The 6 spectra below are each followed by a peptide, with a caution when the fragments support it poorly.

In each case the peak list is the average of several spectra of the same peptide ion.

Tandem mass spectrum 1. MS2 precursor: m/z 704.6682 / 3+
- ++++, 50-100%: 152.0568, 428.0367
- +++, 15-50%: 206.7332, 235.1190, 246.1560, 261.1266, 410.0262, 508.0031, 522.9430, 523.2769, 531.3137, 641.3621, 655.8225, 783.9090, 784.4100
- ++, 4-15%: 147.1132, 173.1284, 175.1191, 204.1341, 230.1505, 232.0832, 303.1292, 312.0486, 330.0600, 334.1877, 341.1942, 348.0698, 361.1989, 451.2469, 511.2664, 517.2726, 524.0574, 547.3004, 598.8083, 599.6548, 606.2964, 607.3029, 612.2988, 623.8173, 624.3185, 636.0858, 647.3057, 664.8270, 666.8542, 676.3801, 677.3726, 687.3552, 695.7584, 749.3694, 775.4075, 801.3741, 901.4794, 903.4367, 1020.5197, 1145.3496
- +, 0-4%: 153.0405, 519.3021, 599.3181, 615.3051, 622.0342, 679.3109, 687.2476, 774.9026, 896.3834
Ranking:
1. RT(ph)KPH(ph)VNVGTIGHVDHGK - 90%
Elemental formula: C84H140N30O30P2 | Backbone bonds with an ion: 6 of 17 | Residues the ladder does not order: R1-H5, V6-V8, G9-I11, G12-D15
Assignments:
| m/z | ion |
|---|---|
| 341.1942 | y3 |
| 147.1132 | y1 |
| 1020.5197 | y10 |
| 749.3694 | y7 |
| 666.8542 | y13 2+ |
| 204.1341 | y2 |

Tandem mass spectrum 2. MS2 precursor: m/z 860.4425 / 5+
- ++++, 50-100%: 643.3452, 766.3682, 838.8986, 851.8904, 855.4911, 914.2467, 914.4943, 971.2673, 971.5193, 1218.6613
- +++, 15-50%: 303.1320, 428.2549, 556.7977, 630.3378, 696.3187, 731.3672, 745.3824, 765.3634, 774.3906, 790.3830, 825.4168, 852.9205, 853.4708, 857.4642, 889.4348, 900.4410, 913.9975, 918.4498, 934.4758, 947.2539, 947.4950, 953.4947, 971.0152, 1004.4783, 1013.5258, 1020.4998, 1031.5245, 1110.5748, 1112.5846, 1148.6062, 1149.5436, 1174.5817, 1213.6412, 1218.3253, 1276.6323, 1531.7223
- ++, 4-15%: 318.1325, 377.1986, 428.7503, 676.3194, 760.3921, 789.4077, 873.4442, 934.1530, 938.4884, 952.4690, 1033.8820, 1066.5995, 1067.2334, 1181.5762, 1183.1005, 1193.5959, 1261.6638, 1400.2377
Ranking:
1. SQSN(deam)PMPIIMVTAKGEEVDRIVGLEIGADDYIPKPFNPR - 60%
2. other - 40%
Assignments:
| m/z | ion |
|---|---|
| 1218.6613 | y33 3+ M+1 |
| 914.4943 | y16-NH3 2+ |
| 855.4911 | y7 |
| 913.9975 | y16-H2O 2+ |
| 630.3378 | y5 |
| 1218.3253 | y33 3+ |
| 428.2549 | y7 2+ |
| 1148.6062 | b32 3+ |
| 745.3824 | y13 2+ |
| 303.1320 | b3 |
| 1110.5748 | y30 3+ |
| 952.4690 | b9-NH3 |
| 428.7503 | y7 2+ M+1 |
| 1181.5762 | b11-H2O |
| 1400.2377 | y25 2+ |
| 1033.8820 | y28 3+ |

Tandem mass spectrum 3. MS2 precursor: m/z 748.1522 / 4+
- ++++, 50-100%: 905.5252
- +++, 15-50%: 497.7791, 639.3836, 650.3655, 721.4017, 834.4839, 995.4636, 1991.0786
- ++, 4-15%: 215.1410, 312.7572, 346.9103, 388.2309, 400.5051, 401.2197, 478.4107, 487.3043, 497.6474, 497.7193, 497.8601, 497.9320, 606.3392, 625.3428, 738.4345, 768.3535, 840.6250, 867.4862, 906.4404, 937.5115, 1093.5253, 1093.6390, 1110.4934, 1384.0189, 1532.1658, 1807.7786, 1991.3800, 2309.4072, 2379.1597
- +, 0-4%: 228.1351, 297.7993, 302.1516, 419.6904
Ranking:
1. RGVLKPGVELVEPTSGNT(ph)GIALAYVAAAR - 80%
2. RGVLKPGVELVEPTS(ph)GNTGIALAYVAAAR - 10%
Localization is not certain.
Taxon: Escherichia coli
Assignments (best match):
| m/z | ion |
|---|---|
| 905.5252 | y9 |
| 721.4017 | y7 |
| 834.4839 | y8 |
| 650.3655 | y6 |
| 639.3836 | b12 2+ |
| 867.4862 | b17 2+ |
| 738.4345 | b14 2+ |
| 937.5115 | b19-H3PO4 2+ |
| 388.2309 | y4 |
| 487.3043 | y5 |

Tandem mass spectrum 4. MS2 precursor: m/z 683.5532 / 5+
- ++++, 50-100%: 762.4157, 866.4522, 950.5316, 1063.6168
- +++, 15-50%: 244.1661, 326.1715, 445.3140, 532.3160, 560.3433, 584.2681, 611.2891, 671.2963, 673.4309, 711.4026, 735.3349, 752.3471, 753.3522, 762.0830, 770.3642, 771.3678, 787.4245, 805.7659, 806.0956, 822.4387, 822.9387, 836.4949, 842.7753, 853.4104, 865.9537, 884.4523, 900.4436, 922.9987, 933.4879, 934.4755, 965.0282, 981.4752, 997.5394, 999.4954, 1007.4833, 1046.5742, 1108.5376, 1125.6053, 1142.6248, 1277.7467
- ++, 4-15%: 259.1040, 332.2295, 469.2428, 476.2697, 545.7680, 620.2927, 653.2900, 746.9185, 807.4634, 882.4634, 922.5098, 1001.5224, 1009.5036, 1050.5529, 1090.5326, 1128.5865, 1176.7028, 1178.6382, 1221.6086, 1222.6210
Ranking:
1. SGNPLDSVTQMGAQVSHGQLETILNYIDIGKK - 99%
Elemental formula: C147H241N41O50S | Backbone bonds with an ion: 17 of 31 | Taxon: Escherichia coli | Residues the ladder does not order: S1-N3, P4-L5, T9-Q10, G12-V15, S16-E21, G30-K32
Assignments:
| m/z | ion |
|---|---|
| 950.5316 | y8 |
| 1063.6168 | y9 |
| 762.4157 | y21 3+ M+1 |
| 836.4949 | y7 |
| 326.1715 | PLD internal |
| 673.4309 | y6 |
| 806.0956 | y22 3+ M+1 |
| 445.3140 | y4 |
| 560.3433 | y5 |
| 762.0830 | y21 3+ |
| 770.3642 | b8 |
| 853.4104 | b9-H2O |
| 671.2963 | b7 |
| 753.3522 | b8-NH3 |
| 805.7659 | y22 3+ |
| 981.4752 | b10-H2O |
| 584.2681 | b6 |
| 752.3471 | b8-H2O |
| 965.0282 | y17 2+ |
| 532.3160 | y9 2+ |
| 1277.7467 | y11 |
| 1142.6248 | y21 2+ |
| 1046.5742 | y9-NH3 |
| 469.2428 | b5 |
| 259.1040 | b3 |
| 332.2295 | y3 |
| 653.2900 | b7-H2O |
| 1176.7028 | y10 |

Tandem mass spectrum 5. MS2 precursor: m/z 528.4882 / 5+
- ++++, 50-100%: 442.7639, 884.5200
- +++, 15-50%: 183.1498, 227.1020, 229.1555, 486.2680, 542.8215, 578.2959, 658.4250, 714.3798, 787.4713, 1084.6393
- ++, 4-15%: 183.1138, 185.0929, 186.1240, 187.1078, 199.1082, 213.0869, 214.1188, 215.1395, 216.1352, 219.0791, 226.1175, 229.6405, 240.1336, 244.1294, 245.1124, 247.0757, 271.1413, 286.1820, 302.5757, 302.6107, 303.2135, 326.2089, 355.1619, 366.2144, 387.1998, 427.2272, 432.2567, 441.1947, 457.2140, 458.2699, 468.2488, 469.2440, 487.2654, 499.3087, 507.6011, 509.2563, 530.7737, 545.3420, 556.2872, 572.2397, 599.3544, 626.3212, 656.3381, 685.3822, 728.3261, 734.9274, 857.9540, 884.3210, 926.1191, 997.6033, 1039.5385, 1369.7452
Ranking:
1. SKGNVIDPLDMVDGISLPELLEKR - 99%
Elemental formula: C115H196N30O38S | Backbone bonds with an ion: 17 of 23 | Taxon: Escherichia coli | Residues the ladder does not order: S1-K2, G3-N4, P8-L9, D13-I15, K23-R24
Assignments:
| m/z | ion |
|---|---|
| 884.5200 | y7 |
| 442.7639 | y7 2+ |
| 486.2680 | b5 |
| 1084.6393 | y9 |
| 542.8215 | y9 2+ |
| 714.3798 | b7 |
| 658.4250 | y5 |
| 787.4713 | y6 |
| 227.1020 | PE internal |
| 469.2440 | b5-NH3 |
| 303.2135 | y2 |
| 441.1947 | DPLD internal |
| 599.3544 | b6 |
| 1039.5385 | b10 |
| 186.1240 | KG internal |
| 387.1998 | b4 |
| 458.2699 | a5 |
| 545.3420 | y4 |
| 432.2567 | y3 |
| 199.1082 | b2-NH3 |
| 685.3822 | y12 2+ |
| 487.2654 | b5 M+1 |
| 271.1413 | GNV internal |
| 219.0791 | DM-CO internal |
| 247.0757 | DM internal |
| 214.1188 | NV internal |
| 457.2140 | PLDM internal |
| 286.1820 | y2-NH3 |
| 213.0869 | DP internal |
| 997.6033 | y8 |
| 556.2872 | PLDMV internal |
| 216.1352 | b2 |
| 468.2488 | b5-H2O |
| 857.9540 | y15 2+ |
| 499.3087 | y8 2+ |
| 185.0929 | DP-CO internal |
| 626.3212 | b12-H2O 2+ |
| 734.9274 | y13 2+ |

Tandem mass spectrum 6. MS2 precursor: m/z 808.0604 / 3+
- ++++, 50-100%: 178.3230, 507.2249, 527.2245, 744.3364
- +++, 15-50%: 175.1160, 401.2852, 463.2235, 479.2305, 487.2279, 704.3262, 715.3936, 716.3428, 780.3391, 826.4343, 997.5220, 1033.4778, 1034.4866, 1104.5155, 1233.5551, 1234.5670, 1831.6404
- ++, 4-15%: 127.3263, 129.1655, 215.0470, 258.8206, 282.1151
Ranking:
1. RGDDFITLN(deam)AEQAM(ox)QGAADILR - 90%
Elemental formula: C101H164N30O37S | Backbone bonds with an ion: 7 of 21 | Taxon: Escherichia coli | Residues the ladder does not order: R1-I6, T7-N9, Q12-Q15, G16-D19
Assignments:
| m/z | ion |
|---|---|
| 744.3364 | y14-NH3 2+ |
| 704.3262 | b6 |
| 715.3936 | y7 |
| 1034.4866 | b9 M+1 |
| 1104.5155 | b10 |
| 1033.4778 | b9 |
| 1234.5670 | b11 M+1 |
| 401.2852 | y3 |
| 1233.5551 | b11 |
| 826.4343 | y8-NH3 |
| 997.5220 | y10-CH4SO |
| 175.1160 | y1 |

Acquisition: Source organism: Escherichia coli. The method of fragmentation was HCD.